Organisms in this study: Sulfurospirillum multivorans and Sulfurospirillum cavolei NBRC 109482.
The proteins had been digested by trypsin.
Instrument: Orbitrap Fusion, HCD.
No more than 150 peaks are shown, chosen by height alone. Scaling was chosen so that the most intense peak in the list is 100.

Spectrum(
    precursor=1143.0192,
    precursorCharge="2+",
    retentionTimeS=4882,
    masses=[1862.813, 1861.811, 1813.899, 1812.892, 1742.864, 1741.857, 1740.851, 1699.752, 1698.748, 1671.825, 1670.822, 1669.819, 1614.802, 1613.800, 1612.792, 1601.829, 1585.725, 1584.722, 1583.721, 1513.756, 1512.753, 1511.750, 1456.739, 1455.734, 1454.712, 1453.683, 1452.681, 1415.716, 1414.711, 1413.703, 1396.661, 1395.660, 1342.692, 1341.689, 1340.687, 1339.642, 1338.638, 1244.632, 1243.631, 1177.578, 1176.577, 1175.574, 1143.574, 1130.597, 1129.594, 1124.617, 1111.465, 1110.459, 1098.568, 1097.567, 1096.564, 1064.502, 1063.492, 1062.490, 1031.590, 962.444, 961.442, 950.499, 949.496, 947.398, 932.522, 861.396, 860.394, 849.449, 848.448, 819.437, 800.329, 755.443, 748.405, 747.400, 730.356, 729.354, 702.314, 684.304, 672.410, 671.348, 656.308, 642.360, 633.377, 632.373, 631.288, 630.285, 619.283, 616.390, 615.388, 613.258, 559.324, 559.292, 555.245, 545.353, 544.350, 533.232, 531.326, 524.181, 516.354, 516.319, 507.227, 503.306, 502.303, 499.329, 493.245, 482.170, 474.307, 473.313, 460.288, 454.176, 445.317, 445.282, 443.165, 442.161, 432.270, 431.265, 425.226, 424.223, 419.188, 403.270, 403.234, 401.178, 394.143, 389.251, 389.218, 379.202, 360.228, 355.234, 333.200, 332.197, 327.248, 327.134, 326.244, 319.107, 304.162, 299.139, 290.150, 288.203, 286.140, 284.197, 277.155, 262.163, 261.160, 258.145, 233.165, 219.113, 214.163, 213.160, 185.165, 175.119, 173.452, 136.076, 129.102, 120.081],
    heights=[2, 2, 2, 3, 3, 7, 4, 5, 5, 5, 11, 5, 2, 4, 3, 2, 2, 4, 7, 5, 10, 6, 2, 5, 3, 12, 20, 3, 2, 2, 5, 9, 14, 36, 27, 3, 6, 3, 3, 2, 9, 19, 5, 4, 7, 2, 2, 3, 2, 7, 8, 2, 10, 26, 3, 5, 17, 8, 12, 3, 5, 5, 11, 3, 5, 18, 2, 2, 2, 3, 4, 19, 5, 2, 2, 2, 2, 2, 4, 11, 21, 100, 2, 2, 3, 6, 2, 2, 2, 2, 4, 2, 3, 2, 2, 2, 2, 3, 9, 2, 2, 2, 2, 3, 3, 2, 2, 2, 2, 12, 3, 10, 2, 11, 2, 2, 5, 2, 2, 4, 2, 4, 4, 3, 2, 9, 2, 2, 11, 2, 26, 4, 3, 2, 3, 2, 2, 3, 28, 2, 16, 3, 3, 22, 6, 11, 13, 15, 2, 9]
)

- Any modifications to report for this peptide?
  No, there is none to report.

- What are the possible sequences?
  * FLYYDMGGYLTTMVPNDER | 0.99

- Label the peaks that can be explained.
  y5 (630.285); b2 (261.160); y2 (304.162); y9 (1062.490); y5 isotope (631.288); y13 (1452.681); y6 (729.354); y10 (1175.574); y8 (961.442); a2 (233.165); immonium Y (136.076); int YYD (442.161); y13 isotope (1453.683); b3 (424.223); y1 (175.119); y7 (860.394); y9 isotope (1063.492); immonium F (120.081); y12 (1395.660); y10 isotope (1176.577); y14 (1583.721); y5-17 (613.258); y11 (1338.638); y8 isotope (962.444); y12 isotope (1396.661); y15 (1698.748); y15 isotope (1699.752); b5 (702.314); y7 isotope (861.396); y6 isotope (730.356); int YY-28 (299.139); y14 isotope (1584.722); b2 isotope (262.163); y11 isotope (1339.642); b9 (1110.459); b8 (947.398); int YY (327.134); int LY (277.155); b5-18 (684.304); int LYYD (555.245); y3 (419.188); y4 (533.232); y10 2nd isotope (1177.578); b3 isotope (425.226); y14 2nd isotope (1585.725); y16 (1861.811); b9 isotope (1111.465); y9 2nd isotope (1064.502); y16 isotope (1862.813); int YYD isotope (443.165); y3-18 (401.178)

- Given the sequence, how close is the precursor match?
  m/z (calc) = 1143.0163; error = +2.5 ppm.